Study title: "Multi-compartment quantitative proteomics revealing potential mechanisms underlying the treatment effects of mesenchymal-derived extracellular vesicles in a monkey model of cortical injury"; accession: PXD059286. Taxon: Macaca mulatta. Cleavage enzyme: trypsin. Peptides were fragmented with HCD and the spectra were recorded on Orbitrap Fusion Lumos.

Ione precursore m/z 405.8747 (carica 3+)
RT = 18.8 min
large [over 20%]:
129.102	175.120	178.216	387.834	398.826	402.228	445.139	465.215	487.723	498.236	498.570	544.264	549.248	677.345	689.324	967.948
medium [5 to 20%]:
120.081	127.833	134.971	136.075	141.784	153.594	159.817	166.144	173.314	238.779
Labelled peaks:
175.120 → y1 +R
549.248 → y4 +DVC(cam)
677.345 → y5 +K
487.723 → y7++ +C(cam)H
544.264 → y8++ +I
Candidate peptides:
#1 KIC(cam)HKDVC(cam)R [very strong, 99%]
Formula: C49H86N18O14S2 | Calculated mass: 1214.6012 Da | Bond coverage: 5 of 8 | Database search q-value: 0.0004 | From protein: Complement C3 (LOC714514, A0A5F7ZKP5) | Location: 1588-1596 | Organism: Macaca mulatta | Precursor neutral mass: 1214.602 Da